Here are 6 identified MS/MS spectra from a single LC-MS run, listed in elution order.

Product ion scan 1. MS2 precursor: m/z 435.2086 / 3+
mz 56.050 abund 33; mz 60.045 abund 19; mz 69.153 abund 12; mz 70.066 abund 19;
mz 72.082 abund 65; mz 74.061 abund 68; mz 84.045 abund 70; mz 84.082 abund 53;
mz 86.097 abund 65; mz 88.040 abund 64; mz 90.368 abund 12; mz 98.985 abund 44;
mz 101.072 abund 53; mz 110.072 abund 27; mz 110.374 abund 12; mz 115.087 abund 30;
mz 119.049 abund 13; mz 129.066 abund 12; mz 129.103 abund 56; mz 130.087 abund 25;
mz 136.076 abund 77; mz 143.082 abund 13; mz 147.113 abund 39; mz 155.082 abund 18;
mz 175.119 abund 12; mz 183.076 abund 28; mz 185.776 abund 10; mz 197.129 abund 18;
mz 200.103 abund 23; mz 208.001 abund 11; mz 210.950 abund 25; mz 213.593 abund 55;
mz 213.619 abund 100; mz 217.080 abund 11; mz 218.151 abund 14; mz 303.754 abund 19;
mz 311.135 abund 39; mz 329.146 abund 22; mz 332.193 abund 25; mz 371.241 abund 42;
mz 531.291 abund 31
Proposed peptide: EAQIDTDAQNAK [good, 90%]
Modified residues: none
Taxon: Fructobacillus tropaeoli
Observed mass: 1302.604 Da
Fragment matches:
mz 56.050 abund 33 ?; mz 60.045 abund 19 ?; mz 69.153 abund 12 ?; mz 70.066 abund 19 ?;
mz 72.082 abund 65 ?; mz 74.061 abund 68 y_1^2; mz 84.045 abund 70 E-H2O immonium; mz 84.082 abund 53 K-NH3 immonium;
mz 86.097 abund 65 L/I immonium; mz 88.040 abund 64 D immonium; mz 90.368 abund 12 ?; mz 98.985 abund 44 ?;
mz 101.072 abund 53 Q immonium; mz 110.072 abund 27 ?; mz 110.374 abund 12 ?; mz 115.087 abund 30 ?;
mz 119.049 abund 13 ?; mz 129.066 abund 12 ?; mz 129.103 abund 56 y_1-H2O; mz 130.087 abund 25 y_1-NH3;
mz 136.076 abund 77 ?; mz 143.082 abund 13 ?; mz 147.113 abund 39 y_1; mz 155.082 abund 18 ?;
mz 175.119 abund 12 ?; mz 183.076 abund 28 b_2-H2O; mz 185.776 abund 10 ?; mz 197.129 abund 18 ?;
mz 200.103 abund 23 ?; mz 208.001 abund 11 ?; mz 210.950 abund 25 ?; mz 213.593 abund 55 ?;
mz 213.619 abund 100 ?; mz 217.080 abund 11 ?; mz 218.151 abund 14 y_2; mz 303.754 abund 19 ?;
mz 311.135 abund 39 b_3-H2O; mz 329.146 abund 22 b_3; mz 332.193 abund 25 y_3; mz 371.241 abund 42 ?;
mz 531.291 abund 31 y_5

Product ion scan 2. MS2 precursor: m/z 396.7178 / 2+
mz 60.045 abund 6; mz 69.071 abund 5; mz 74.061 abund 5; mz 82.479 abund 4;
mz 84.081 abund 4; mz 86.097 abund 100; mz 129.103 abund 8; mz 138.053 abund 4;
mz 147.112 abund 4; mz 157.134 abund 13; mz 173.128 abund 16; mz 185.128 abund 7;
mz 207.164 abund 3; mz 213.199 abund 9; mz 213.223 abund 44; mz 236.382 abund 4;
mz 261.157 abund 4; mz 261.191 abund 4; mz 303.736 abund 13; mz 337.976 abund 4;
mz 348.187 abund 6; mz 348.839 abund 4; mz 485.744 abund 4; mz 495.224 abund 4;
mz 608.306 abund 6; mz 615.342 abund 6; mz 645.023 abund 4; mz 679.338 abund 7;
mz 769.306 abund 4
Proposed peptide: IAIM(+15.99)SNK [firm, 99%]
Modified residues: oxidation on M4
Taxon: Fructobacillus tropaeoli
Observed mass: 791.421 Da
Fragment matches:
mz 60.045 abund 6 S immonium; mz 69.071 abund 5 ?; mz 74.061 abund 5 ?; mz 82.479 abund 4 ?;
mz 84.081 abund 4 K-NH3 immonium; mz 86.097 abund 100 L/I immonium; mz 129.103 abund 8 y_1-H2O; mz 138.053 abund 4 ?;
mz 147.112 abund 4 y_1; mz 157.134 abund 13 a_2; mz 173.128 abund 16 ?; mz 185.128 abund 7 b_2;
mz 207.164 abund 3 ?; mz 213.199 abund 9 ?; mz 213.223 abund 44 ?; mz 236.382 abund 4 ?;
mz 261.157 abund 4 y_2; mz 261.191 abund 4 ?; mz 303.736 abund 13 ?; mz 337.976 abund 4 ?;
mz 348.187 abund 6 y_3; mz 348.839 abund 4 ?; mz 485.744 abund 4 ?; mz 495.224 abund 4 y_4;
mz 608.306 abund 6 y_5; mz 615.342 abund 6 y_6-CH4SO; mz 645.023 abund 4 ?; mz 679.338 abund 7 y_6;
mz 769.306 abund 4 ?

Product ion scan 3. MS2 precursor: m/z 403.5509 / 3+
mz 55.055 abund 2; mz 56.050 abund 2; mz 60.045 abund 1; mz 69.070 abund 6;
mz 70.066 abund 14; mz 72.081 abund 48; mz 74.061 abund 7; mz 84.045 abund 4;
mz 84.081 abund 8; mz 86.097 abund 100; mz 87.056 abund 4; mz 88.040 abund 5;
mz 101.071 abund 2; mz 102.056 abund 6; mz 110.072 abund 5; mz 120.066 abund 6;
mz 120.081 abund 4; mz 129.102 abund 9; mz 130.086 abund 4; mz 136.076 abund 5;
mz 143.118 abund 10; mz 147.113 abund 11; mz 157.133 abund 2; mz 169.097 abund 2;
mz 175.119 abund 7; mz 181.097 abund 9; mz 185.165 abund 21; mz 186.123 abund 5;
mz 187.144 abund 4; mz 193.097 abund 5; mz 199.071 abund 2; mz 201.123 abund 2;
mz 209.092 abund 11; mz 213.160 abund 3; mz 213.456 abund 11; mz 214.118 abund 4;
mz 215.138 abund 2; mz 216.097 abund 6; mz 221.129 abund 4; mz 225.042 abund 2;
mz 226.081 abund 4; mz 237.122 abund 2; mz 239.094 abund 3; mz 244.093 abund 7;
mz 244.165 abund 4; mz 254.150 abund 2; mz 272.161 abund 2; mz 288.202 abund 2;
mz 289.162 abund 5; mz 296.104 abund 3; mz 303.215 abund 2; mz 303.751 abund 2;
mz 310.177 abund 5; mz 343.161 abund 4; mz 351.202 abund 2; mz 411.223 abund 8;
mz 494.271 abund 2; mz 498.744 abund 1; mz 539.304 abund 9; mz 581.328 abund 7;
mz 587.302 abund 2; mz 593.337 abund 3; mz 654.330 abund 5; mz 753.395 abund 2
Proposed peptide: IVNEVDHINR [firm, 99%]
Modified residues: none
Taxon: Fructobacillus tropaeoli
Observed mass: 1207.631 Da
Fragment matches:
mz 55.055 abund 2 ?; mz 56.050 abund 2 ?; mz 60.045 abund 1 ?; mz 69.070 abund 6 ?;
mz 70.066 abund 14 ?; mz 72.081 abund 48 V immonium; mz 74.061 abund 7 ?; mz 84.045 abund 4 E-H2O immonium;
mz 84.081 abund 8 ?; mz 86.097 abund 100 L/I immonium; mz 87.056 abund 4 N immonium; mz 88.040 abund 5 D immonium;
mz 101.071 abund 2 ?; mz 102.056 abund 6 E immonium; mz 110.072 abund 5 H immonium; mz 120.066 abund 6 ?;
mz 120.081 abund 4 ?; mz 129.102 abund 9 ?; mz 130.086 abund 4 ?; mz 136.076 abund 5 ?;
mz 143.118 abund 10 ?; mz 147.113 abund 11 ?; mz 157.133 abund 2 ?; mz 169.097 abund 2 ?;
mz 175.119 abund 7 y_1; mz 181.097 abund 9 ?; mz 185.165 abund 21 a_2; mz 186.123 abund 5 internal VN-CO;
mz 187.144 abund 4 ?; mz 193.097 abund 5 ?; mz 199.071 abund 2 ?; mz 201.123 abund 2 ?;
mz 209.092 abund 11 ?; mz 213.160 abund 3 b_2; mz 213.456 abund 11 ?; mz 214.118 abund 4 internal VN;
mz 215.138 abund 2 ?; mz 216.097 abund 6 internal NE-CO; mz 221.129 abund 4 ?; mz 225.042 abund 2 ?;
mz 226.081 abund 4 internal NE-H2O; mz 237.122 abund 2 ?; mz 239.094 abund 3 ?; mz 244.093 abund 7 internal NE;
mz 244.165 abund 4 ?; mz 254.150 abund 2 ?; mz 272.161 abund 2 ?; mz 288.202 abund 2 ?;
mz 289.162 abund 5 y_2; mz 296.104 abund 3 ?; mz 303.215 abund 2 ?; mz 303.751 abund 2 ?;
mz 310.177 abund 5 b_3-NH3; mz 343.161 abund 4 internal VNE; mz 351.202 abund 2 ?; mz 411.223 abund 8 ?;
mz 494.271 abund 2 ?; mz 498.744 abund 1 y_8^2; mz 539.304 abund 9 y_4; mz 581.328 abund 7 ?;
mz 587.302 abund 2 ?; mz 593.337 abund 3 ?; mz 654.330 abund 5 y_5; mz 753.395 abund 2 y_6

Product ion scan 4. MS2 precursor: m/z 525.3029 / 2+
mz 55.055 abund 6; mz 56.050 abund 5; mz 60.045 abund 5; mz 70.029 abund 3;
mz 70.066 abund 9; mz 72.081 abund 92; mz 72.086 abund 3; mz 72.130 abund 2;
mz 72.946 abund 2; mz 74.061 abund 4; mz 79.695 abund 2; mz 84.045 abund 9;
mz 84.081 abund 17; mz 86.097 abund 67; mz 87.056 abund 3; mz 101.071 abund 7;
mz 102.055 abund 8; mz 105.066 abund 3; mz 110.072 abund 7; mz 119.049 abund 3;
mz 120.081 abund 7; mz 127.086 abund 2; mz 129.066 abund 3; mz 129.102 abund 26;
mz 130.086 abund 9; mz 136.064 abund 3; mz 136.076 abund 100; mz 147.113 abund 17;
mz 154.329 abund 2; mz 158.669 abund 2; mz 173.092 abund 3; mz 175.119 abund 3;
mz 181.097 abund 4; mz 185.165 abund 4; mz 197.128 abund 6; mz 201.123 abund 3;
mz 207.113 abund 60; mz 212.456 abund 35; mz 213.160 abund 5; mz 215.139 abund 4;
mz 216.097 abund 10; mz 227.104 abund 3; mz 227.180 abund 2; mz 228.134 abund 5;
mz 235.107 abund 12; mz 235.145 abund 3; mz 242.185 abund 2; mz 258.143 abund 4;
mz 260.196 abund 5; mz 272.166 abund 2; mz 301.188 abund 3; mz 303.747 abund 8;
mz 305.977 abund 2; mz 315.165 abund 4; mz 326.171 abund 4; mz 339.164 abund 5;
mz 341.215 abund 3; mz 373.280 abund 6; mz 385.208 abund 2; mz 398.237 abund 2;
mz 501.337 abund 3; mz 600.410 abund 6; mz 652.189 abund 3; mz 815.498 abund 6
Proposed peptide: AYSQVQLIK [firm, 99%]
Modified residues: none
Taxon: Fructobacillus tropaeoli
Observed mass: 1048.591 Da
Fragment matches:
mz 55.055 abund 6 ?; mz 56.050 abund 5 ?; mz 60.045 abund 5 S immonium; mz 70.029 abund 3 ?;
mz 70.066 abund 9 ?; mz 72.081 abund 92 V immonium; mz 72.086 abund 3 ?; mz 72.130 abund 2 ?;
mz 72.946 abund 2 ?; mz 74.061 abund 4 ?; mz 79.695 abund 2 ?; mz 84.045 abund 9 Q-NH3 immonium;
mz 84.081 abund 17 K-NH3 immonium; mz 86.097 abund 67 L/I immonium; mz 87.056 abund 3 ?; mz 101.071 abund 7 Q immonium;
mz 102.055 abund 8 ?; mz 105.066 abund 3 ?; mz 110.072 abund 7 ?; mz 119.049 abund 3 ?;
mz 120.081 abund 7 ?; mz 127.086 abund 2 ?; mz 129.066 abund 3 ?; mz 129.102 abund 26 y_1-H2O;
mz 130.086 abund 9 y_1-NH3; mz 136.064 abund 3 ?; mz 136.076 abund 100 Y immonium; mz 147.113 abund 17 y_1;
mz 154.329 abund 2 ?; mz 158.669 abund 2 ?; mz 173.092 abund 3 ?; mz 175.119 abund 3 ?;
mz 181.097 abund 4 ?; mz 185.165 abund 4 ?; mz 197.128 abund 6 ?; mz 201.123 abund 3 ?;
mz 207.113 abund 60 a_2; mz 212.456 abund 35 ?; mz 213.160 abund 5 ?; mz 215.139 abund 4 ?;
mz 216.097 abund 10 internal SQ; mz 227.104 abund 3 ?; mz 227.180 abund 2 ?; mz 228.134 abund 5 internal QV;
mz 235.107 abund 12 b_2; mz 235.145 abund 3 ?; mz 242.185 abund 2 y_2-H2O; mz 258.143 abund 4 ?;
mz 260.196 abund 5 y_2; mz 272.166 abund 2 ?; mz 301.188 abund 3 ?; mz 303.747 abund 8 ?;
mz 305.977 abund 2 ?; mz 315.165 abund 4 internal SQV; mz 326.171 abund 4 ?; mz 339.164 abund 5 ?;
mz 341.215 abund 3 internal VQL; mz 373.280 abund 6 y_3; mz 385.208 abund 2 ?; mz 398.237 abund 2 ?;
mz 501.337 abund 3 y_4; mz 600.410 abund 6 y_5; mz 652.189 abund 3 ?; mz 815.498 abund 6 y_7

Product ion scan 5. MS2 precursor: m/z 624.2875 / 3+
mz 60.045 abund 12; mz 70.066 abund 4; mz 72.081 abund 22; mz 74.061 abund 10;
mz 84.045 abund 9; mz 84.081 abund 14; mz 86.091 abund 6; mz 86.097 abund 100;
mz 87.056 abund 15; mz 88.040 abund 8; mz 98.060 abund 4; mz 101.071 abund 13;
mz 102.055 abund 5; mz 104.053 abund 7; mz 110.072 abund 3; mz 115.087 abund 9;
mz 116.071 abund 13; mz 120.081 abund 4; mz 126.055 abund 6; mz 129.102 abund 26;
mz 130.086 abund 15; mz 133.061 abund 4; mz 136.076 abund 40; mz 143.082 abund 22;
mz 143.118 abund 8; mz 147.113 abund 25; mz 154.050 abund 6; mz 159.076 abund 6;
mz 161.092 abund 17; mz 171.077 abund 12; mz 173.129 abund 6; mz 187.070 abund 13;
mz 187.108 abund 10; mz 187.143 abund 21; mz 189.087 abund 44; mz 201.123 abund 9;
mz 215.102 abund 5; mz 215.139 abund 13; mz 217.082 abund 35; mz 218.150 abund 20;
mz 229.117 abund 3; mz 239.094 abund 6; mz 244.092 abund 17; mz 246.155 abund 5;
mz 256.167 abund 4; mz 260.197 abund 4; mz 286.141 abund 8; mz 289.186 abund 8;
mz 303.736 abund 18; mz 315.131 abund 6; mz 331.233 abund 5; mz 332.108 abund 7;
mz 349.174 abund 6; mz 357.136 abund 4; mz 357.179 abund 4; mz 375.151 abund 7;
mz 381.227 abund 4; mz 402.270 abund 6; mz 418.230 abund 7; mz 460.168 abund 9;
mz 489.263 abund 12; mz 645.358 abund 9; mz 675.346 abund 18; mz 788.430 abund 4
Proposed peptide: STGEVMGTADNYDQALAK [good, 90%]
Modified residues: none
Taxon: Fructobacillus tropaeoli
Observed mass: 1869.841 Da
Fragment matches:
mz 60.045 abund 12 a_1; mz 70.066 abund 4 ?; mz 72.081 abund 22 V immonium; mz 74.061 abund 10 y_1^2;
mz 84.045 abund 9 E-H2O immonium; mz 84.081 abund 14 K-NH3 immonium; mz 86.091 abund 6 ?; mz 86.097 abund 100 L/I immonium;
mz 87.056 abund 15 N immonium; mz 88.040 abund 8 D immonium; mz 98.060 abund 4 ?; mz 101.071 abund 13 Q immonium;
mz 102.055 abund 5 E immonium; mz 104.053 abund 7 M immonium; mz 110.072 abund 3 ?; mz 115.087 abund 9 ?;
mz 116.071 abund 13 ?; mz 120.081 abund 4 ?; mz 126.055 abund 6 ?; mz 129.102 abund 26 y_1-H2O;
mz 130.086 abund 15 y_1-NH3; mz 133.061 abund 4 ?; mz 136.076 abund 40 Y immonium; mz 143.082 abund 22 ?;
mz 143.118 abund 8 ?; mz 147.113 abund 25 y_1; mz 154.050 abund 6 ?; mz 159.076 abund 6 internal TG;
mz 161.092 abund 17 a_2; mz 171.077 abund 12 b_2-H2O; mz 173.129 abund 6 ?; mz 187.070 abund 13 internal GE;
mz 187.108 abund 10 ?; mz 187.143 abund 21 ?; mz 189.087 abund 44 b_2; mz 201.123 abund 9 y_2-NH3;
mz 215.102 abund 5 ?; mz 215.139 abund 13 ?; mz 217.082 abund 35 ?; mz 218.150 abund 20 y_2;
mz 229.117 abund 3 internal EV; mz 239.094 abund 6 ?; mz 244.092 abund 17 internal DQ; mz 246.155 abund 5 ?;
mz 256.167 abund 4 internal ALA; mz 260.197 abund 4 ?; mz 286.141 abund 8 internal GEV; mz 289.186 abund 8 ?;
mz 303.736 abund 18 ?; mz 315.131 abund 6 internal DQA; mz 331.233 abund 5 y_3; mz 332.108 abund 7 ?;
mz 349.174 abund 6 ?; mz 357.136 abund 4 b_4-H2O; mz 357.179 abund 4 ?; mz 375.151 abund 7 b_4;
mz 381.227 abund 4 ?; mz 402.270 abund 6 y_4; mz 418.230 abund 7 ?; mz 460.168 abund 9 ?;
mz 489.263 abund 12 ?; mz 645.358 abund 9 y_6; mz 675.346 abund 18 ?; mz 788.430 abund 4 ?
Likely also present: SEDQIWAEAAK (2+, m/z 624.30): b_2 217.082, y_3 289.186, b_3 332.108, y_4 418.230, b_4 460.168, y_5 489.263, y_6 675.346, y_7 788.430

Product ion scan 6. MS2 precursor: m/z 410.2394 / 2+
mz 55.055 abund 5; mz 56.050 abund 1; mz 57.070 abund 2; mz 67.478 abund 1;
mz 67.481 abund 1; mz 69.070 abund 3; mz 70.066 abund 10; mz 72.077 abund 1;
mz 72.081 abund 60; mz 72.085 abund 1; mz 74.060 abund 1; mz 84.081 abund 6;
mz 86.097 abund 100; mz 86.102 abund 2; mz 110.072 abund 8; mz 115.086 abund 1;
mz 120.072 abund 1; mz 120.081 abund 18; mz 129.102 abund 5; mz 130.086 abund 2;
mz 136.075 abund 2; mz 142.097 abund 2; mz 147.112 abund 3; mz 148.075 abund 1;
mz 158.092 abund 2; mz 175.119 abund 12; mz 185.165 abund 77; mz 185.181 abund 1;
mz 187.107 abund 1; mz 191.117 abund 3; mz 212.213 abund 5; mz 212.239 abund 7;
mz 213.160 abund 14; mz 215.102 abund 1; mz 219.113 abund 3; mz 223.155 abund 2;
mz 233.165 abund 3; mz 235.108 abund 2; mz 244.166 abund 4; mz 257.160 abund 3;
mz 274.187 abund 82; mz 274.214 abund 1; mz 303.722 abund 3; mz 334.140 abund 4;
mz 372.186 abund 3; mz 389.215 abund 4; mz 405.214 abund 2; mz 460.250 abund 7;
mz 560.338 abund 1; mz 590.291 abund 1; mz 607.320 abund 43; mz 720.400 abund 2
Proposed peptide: VIFADVR [firm, 99%]
Modified residues: none
Taxon: Fructobacillus tropaeoli
Observed mass: 818.464 Da
Fragment matches:
mz 55.055 abund 5 ?; mz 56.050 abund 1 ?; mz 57.070 abund 2 ?; mz 67.478 abund 1 ?;
mz 67.481 abund 1 ?; mz 69.070 abund 3 ?; mz 70.066 abund 10 ?; mz 72.077 abund 1 ?;
mz 72.081 abund 60 V immonium; mz 72.085 abund 1 ?; mz 74.060 abund 1 ?; mz 84.081 abund 6 ?;
mz 86.097 abund 100 L/I immonium; mz 86.102 abund 2 ?; mz 110.072 abund 8 ?; mz 115.086 abund 1 ?;
mz 120.072 abund 1 ?; mz 120.081 abund 18 F immonium; mz 129.102 abund 5 ?; mz 130.086 abund 2 ?;
mz 136.075 abund 2 ?; mz 142.097 abund 2 ?; mz 147.112 abund 3 ?; mz 148.075 abund 1 ?;
mz 158.092 abund 2 y_1-NH3; mz 175.119 abund 12 y_1; mz 185.165 abund 77 a_2; mz 185.181 abund 1 ?;
mz 187.107 abund 1 internal DV-CO; mz 191.117 abund 3 internal FA-CO; mz 212.213 abund 5 ?; mz 212.239 abund 7 ?;
mz 213.160 abund 14 b_2; mz 215.102 abund 1 internal DV; mz 219.113 abund 3 internal FA; mz 223.155 abund 2 ?;
mz 233.165 abund 3 ?; mz 235.108 abund 2 ?; mz 244.166 abund 4 ?; mz 257.160 abund 3 y_2-NH3;
mz 274.187 abund 82 y_2; mz 274.214 abund 1 ?; mz 303.722 abund 3 ?; mz 334.140 abund 4 internal FAD;
mz 372.186 abund 3 y_3-NH3; mz 389.215 abund 4 y_3; mz 405.214 abund 2 ?; mz 460.250 abund 7 y_4;
mz 560.338 abund 1 ?; mz 590.291 abund 1 y_5-NH3; mz 607.320 abund 43 y_5; mz 720.400 abund 2 y_6

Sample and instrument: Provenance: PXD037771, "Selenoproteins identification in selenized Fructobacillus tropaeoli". Sample: Fructobacillus tropaeoli. Cell-free extract separated by SEC (Superdex 200) with ICP-MS detection of Se; main peak collected, reduced (DTT), alkylated (iodoacetamide), trypsin digested on filter; nanoLC C18 90 min gradient, Q Exactive HF MS/MS. Sample details: strain: CRL 2034; material: cell-free extract; medium: MRSf; time: 24 h growth; extract: size-exclusion chromatography selenium peak fraction, trypsin digest. Proteins were proteolysed with trypsin. Data were collected with HCD fragmentation on Q Exactive HF.